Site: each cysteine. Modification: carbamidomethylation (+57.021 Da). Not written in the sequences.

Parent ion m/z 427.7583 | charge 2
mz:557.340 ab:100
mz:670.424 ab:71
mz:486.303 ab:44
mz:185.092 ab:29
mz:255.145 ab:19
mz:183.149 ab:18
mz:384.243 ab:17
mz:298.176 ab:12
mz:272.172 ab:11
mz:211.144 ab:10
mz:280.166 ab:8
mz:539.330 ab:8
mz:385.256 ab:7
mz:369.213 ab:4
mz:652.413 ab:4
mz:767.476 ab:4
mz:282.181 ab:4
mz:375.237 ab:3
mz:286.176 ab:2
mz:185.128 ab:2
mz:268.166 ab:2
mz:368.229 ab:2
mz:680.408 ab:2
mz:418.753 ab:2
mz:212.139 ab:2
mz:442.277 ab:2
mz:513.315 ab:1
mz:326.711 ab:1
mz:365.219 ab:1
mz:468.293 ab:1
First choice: SPLATIPR, moderate, 70%; else anything else, very low, 30%
What each peak is: y2 (272.17); y3 (385.26); y4 (486.30); y5 (557.34); y6 (670.42); y7 (767.48); y7(2+) (384.24); b2 (185.09); b3 (298.18); b4 (369.21); y2-NH3 (255.15); y3-NH3 (368.23); y4-H2O (468.29); y5-H2O (539.33); y6-H2O (652.41); y6-H2O(2+) (326.71); y7-H2O(2+) (375.24); b3-H2O (280.17); precursor-H2O(2+) (418.75); int PL-CO (183.15); int LA (185.13); int PL (211.14); int LAT-H2O (268.17); int PLA (282.18); int LAT (286.18)

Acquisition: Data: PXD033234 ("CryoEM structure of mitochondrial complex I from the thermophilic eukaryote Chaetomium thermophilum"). Taxonomy: Thermochaetoides thermophila. Sample details: material: purified mitochondrial complex I. The sample was digested using trypsin. MS2 spectra: HCD, acquired on Orbitrap Fusion Lumos.